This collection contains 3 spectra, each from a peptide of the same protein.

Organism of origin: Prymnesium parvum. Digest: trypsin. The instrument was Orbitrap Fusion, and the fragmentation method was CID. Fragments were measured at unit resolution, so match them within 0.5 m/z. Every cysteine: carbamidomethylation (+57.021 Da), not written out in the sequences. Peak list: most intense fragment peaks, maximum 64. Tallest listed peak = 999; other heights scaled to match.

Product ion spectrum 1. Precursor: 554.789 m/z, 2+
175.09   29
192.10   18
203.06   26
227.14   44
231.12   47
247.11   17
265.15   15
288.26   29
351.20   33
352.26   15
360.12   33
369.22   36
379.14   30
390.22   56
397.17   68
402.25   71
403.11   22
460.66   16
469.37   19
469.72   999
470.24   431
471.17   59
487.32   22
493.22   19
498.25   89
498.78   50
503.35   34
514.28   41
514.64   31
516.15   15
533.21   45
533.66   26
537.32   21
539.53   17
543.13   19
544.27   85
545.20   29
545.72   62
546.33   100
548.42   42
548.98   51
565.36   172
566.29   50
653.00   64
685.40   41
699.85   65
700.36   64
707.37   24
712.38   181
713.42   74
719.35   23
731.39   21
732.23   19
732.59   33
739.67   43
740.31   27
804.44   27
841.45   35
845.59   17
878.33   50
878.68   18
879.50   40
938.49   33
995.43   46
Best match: LGPEFYNIR (confidence 0.99)
Assigned peaks:
175.09: y1
288.26: y2
369.22: a4
379.14: b4-H2O
397.17: b4
402.25: y3
403.11: y3 M+1
469.72: y7^2
498.25: y8^2
544.27: b5
545.20: b5 M+1
565.36: y4
566.29: y4 M+1
707.37: b6
712.38: y5
713.42: y5 M+1
804.44: b7-NH3
841.45: y6
938.49: y7
995.43: y8

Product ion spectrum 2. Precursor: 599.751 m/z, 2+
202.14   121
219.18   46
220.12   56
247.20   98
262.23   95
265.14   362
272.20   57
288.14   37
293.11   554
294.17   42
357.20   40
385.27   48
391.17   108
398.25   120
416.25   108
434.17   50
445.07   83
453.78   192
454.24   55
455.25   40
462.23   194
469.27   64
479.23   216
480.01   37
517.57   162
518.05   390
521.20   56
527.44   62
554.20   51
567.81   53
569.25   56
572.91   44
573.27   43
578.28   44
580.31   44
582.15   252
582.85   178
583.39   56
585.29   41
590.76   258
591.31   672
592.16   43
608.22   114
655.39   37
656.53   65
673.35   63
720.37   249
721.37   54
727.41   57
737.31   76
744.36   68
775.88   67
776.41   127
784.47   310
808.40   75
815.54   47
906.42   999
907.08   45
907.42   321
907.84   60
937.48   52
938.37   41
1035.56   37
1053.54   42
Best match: YEWEEAESR (confidence 0.99)
Assigned peaks:
262.23: y2
265.14: a2
293.11: b2
391.17: y3
453.78: y7^2
462.23: y4
479.23: b3
518.05: y8^2
573.27: y5-H2O
580.31: a4
590.76: precursor-H2O^2
591.31: y5
592.16: y5 M+1
608.22: b4
720.37: y6
721.37: y6 M+1
737.31: b5
808.40: b6
906.42: y7
937.48: b7
1035.56: y8

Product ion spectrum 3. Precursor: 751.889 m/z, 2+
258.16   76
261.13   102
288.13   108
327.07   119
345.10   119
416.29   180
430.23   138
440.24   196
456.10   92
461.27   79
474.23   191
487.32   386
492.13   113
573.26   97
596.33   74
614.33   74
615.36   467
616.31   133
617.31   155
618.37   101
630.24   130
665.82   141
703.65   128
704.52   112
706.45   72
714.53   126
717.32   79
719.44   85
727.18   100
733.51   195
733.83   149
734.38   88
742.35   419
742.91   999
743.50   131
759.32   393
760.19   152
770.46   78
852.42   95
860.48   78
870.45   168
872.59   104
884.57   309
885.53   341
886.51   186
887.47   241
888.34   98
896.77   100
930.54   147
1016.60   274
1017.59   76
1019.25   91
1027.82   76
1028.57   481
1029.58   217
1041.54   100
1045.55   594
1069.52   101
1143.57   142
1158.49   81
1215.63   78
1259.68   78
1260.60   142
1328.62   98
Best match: ATATIDDTVQAQLR (confidence 0.99)
Assigned peaks:
288.13: y2
345.10: b4
416.29: y3
430.23: a5
440.24: b5-H2O
487.32: y4
573.26: b6
615.36: y5
616.31: y5 M+1
665.82: y12^2
714.53: y6
742.91: precursor-H2O^2
860.48: a9
870.45: b9-H2O
930.54: y8
1016.60: b10
1017.59: b10 M+1
1045.55: y9
1069.52: b11-H2O
1158.49: y10
1215.63: b12
1259.68: y11
1328.62: b13

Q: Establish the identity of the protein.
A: phenylalanine--tRNA ligase (AB1Y20_001327, A0AB34KAJ1).

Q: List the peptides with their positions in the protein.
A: ATATIDDTVQAQLR (210-223), YEWEEAESR (401-409), LGPEFYNIR (491-499).

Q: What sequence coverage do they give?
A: 32 of 591 residues, which is 5%.